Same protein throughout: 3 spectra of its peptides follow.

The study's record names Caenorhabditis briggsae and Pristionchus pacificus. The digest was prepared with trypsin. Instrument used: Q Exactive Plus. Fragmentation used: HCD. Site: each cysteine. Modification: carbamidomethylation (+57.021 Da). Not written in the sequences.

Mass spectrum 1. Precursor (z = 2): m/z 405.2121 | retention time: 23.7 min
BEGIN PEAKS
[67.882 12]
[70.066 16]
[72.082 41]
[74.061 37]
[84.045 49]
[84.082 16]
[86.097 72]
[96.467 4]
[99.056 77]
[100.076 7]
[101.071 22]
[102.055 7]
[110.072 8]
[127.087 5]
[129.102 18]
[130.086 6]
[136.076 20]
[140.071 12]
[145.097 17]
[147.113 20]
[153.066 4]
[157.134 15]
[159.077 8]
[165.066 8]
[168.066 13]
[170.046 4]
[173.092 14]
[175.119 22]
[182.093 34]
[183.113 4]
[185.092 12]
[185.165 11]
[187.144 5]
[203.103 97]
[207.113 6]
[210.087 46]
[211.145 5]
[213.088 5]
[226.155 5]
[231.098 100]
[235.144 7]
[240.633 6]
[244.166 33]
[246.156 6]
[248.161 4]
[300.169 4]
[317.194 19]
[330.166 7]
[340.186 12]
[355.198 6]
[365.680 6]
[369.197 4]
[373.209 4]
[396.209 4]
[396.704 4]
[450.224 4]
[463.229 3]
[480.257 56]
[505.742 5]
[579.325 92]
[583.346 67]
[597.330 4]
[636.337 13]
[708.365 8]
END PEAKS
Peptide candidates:
#1 TEVYAAR - 99%
Fragment annotation:
BEGIN PEAKS
[67.882 12] [unknown]
[70.066 16] [unknown]
[72.082 41] [imm V]
[74.061 37] [a1]
[84.045 49] [imm E-H2O]
[84.082 16] [unknown]
[86.097 72] [unknown]
[96.467 4] [unknown]
[99.056 77] [unknown]
[100.076 7] [unknown]
[101.071 22] [unknown]
[102.055 7] [imm E]
[110.072 8] [unknown]
[127.087 5] [unknown]
[129.102 18] [unknown]
[130.086 6] [unknown]
[136.076 20] [imm Y]
[140.071 12] [unknown]
[145.097 17] [unknown]
[147.113 20] [unknown]
[153.066 4] [unknown]
[157.134 15] [unknown]
[159.077 8] [unknown]
[165.066 8] [unknown]
[168.066 13] [unknown]
[170.046 4] [unknown]
[173.092 14] [unknown]
[175.119 22] [y1]
[182.093 34] [unknown]
[183.113 4] [unknown]
[185.092 12] [unknown]
[185.165 11] [unknown]
[187.144 5] [unknown]
[203.103 97] [a2]
[207.113 6] [unknown]
[210.087 46] [unknown]
[211.145 5] [unknown]
[213.088 5] [b2-H2O]
[226.155 5] [unknown]
[231.098 100] [b2]
[235.144 7] [unknown]
[240.633 6] [y4 2+]
[244.166 33] [unknown]
[246.156 6] [y2]
[248.161 4] [unknown]
[300.169 4] [y3-NH3]
[317.194 19] [y3]
[330.166 7] [b3]
[340.186 12] [unknown]
[355.198 6] [unknown]
[365.680 6] [unknown]
[369.197 4] [unknown]
[373.209 4] [unknown]
[396.209 4] [precursor-H2O 2+]
[396.704 4] [unknown]
[450.224 4] [unknown]
[463.229 3] [y4-NH3]
[480.257 56] [y4]
[505.742 5] [unknown]
[579.325 92] [y5]
[583.346 67] [unknown]
[597.330 4] [unknown]
[636.337 13] [unknown]
[708.365 8] [y6]
END PEAKS

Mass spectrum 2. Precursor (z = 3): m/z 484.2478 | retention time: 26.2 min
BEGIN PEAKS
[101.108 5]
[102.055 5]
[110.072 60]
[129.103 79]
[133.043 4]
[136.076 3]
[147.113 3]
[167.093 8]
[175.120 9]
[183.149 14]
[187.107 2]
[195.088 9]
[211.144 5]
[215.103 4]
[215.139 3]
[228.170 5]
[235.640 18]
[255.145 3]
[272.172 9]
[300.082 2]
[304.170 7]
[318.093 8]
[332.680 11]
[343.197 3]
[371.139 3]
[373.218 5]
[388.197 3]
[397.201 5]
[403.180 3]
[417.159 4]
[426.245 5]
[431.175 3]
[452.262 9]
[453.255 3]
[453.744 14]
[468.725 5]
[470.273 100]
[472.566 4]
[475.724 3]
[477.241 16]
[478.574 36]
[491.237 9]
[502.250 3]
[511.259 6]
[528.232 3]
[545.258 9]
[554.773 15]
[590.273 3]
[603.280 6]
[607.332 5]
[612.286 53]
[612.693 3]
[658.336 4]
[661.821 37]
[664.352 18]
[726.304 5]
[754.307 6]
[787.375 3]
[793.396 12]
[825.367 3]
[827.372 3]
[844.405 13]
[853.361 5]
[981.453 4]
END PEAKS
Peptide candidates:
#1 KVDSDIEGHPTPR - 99%
Fragment annotation:
BEGIN PEAKS
[101.108 5] [a1]
[102.055 5] [imm E]
[110.072 60] [imm H]
[129.103 79] [unknown]
[133.043 4] [unknown]
[136.076 3] [unknown]
[147.113 3] [unknown]
[167.093 8] [internal-GH-CO]
[175.120 9] [y1]
[183.149 14] [unknown]
[187.107 2] [internal-VD-CO]
[195.088 9] [internal-GH]
[211.144 5] [b2-NH3]
[215.103 4] [internal-VD]
[215.139 3] [unknown]
[228.170 5] [b2]
[235.640 18] [y4 2+]
[255.145 3] [y2-NH3]
[272.172 9] [y2]
[300.082 2] [internal-DSD-H2O]
[304.170 7] [y5 2+]
[318.093 8] [internal-DSD]
[332.680 11] [y6 2+]
[343.197 3] [b3]
[371.139 3] [unknown]
[373.218 5] [y3]
[388.197 3] [y7-H2O 2+]
[397.201 5] [y7 2+]
[403.180 3] [unknown]
[417.159 4] [internal-VDSD]
[426.245 5] [unknown]
[431.175 3] [internal-DSDI]
[452.262 9] [y4-H2O]
[453.255 3] [unknown]
[453.744 14] [y8 2+]
[468.725 5] [unknown]
[470.273 100] [y4]
[472.566 4] [unknown]
[475.724 3] [unknown]
[477.241 16] [unknown]
[478.574 36] [precursor-NH3 3+]
[491.237 9] [b9 2+]
[502.250 3] [y9-H2O 2+]
[511.259 6] [y9 2+]
[528.232 3] [b5-NH3]
[545.258 9] [b5]
[554.773 15] [y10 2+]
[590.273 3] [unknown]
[603.280 6] [y11-H2O 2+]
[607.332 5] [y5]
[612.286 53] [y11 2+]
[612.693 3] [unknown]
[658.336 4] [b6]
[661.821 37] [y12 2+]
[664.352 18] [y6]
[726.304 5] [unknown]
[754.307 6] [unknown]
[787.375 3] [b7]
[793.396 12] [y7]
[825.367 3] [unknown]
[827.372 3] [b8-NH3]
[844.405 13] [b8]
[853.361 5] [unknown]
[981.453 4] [unknown]
END PEAKS

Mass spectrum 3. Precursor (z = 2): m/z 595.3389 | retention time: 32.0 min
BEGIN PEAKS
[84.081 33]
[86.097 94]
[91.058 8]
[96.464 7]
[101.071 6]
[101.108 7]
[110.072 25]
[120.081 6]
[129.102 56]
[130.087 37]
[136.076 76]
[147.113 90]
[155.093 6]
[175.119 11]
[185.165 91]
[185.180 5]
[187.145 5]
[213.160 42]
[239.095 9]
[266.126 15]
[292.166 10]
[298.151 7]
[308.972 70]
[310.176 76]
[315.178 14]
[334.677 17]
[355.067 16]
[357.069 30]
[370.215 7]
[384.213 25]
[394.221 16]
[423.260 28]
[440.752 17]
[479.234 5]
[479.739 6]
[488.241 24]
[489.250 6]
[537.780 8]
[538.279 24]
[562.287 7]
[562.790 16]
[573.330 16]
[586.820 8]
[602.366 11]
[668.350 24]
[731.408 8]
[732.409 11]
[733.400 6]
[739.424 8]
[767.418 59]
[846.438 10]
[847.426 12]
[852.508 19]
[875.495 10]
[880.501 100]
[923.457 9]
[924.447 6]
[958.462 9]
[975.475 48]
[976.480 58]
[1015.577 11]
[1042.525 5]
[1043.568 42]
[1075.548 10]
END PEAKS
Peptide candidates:
#1 TGRPANAVLYK - 99%
Fragment annotation:
BEGIN PEAKS
[84.081 33] [imm K-NH3]
[86.097 94] [imm L/I]
[91.058 8] [unknown]
[96.464 7] [unknown]
[101.071 6] [unknown]
[101.108 7] [imm K]
[110.072 25] [unknown]
[120.081 6] [unknown]
[129.102 56] [y1-H2O]
[130.087 37] [y1-NH3]
[136.076 76] [imm Y]
[147.113 90] [y1]
[155.093 6] [unknown]
[175.119 11] [unknown]
[185.165 91] [internal-VL-CO]
[185.180 5] [unknown]
[187.145 5] [unknown]
[213.160 42] [internal-VL]
[239.095 9] [unknown]
[266.126 15] [unknown]
[292.166 10] [y2-H2O]
[298.151 7] [b3-NH3]
[308.972 70] [unknown]
[310.176 76] [y2]
[315.178 14] [b3]
[334.677 17] [b7 2+]
[355.067 16] [unknown]
[357.069 30] [unknown]
[370.215 7] [unknown]
[384.213 25] [b8 2+]
[394.221 16] [b4-H2O]
[423.260 28] [y3]
[440.752 17] [b9 2+]
[479.234 5] [unknown]
[479.739 6] [unknown]
[488.241 24] [unknown]
[489.250 6] [unknown]
[537.780 8] [unknown]
[538.279 24] [unknown]
[562.287 7] [unknown]
[562.790 16] [unknown]
[573.330 16] [unknown]
[586.820 8] [precursor-NH3 2+]
[602.366 11] [unknown]
[668.350 24] [b7]
[731.408 8] [unknown]
[732.409 11] [unknown]
[733.400 6] [unknown]
[739.424 8] [a8]
[767.418 59] [b8]
[846.438 10] [unknown]
[847.426 12] [unknown]
[852.508 19] [a9]
[875.495 10] [y8]
[880.501 100] [b9]
[923.457 9] [unknown]
[924.447 6] [unknown]
[958.462 9] [unknown]
[975.475 48] [unknown]
[976.480 58] [unknown]
[1015.577 11] [unknown]
[1042.525 5] [unknown]
[1043.568 42] [b10]
[1075.548 10] [unknown]
END PEAKS

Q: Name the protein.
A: Small ribosomal subunit protein uS12 (WBGene00098434, A0A2A6CB07, Pristionchus pacificus).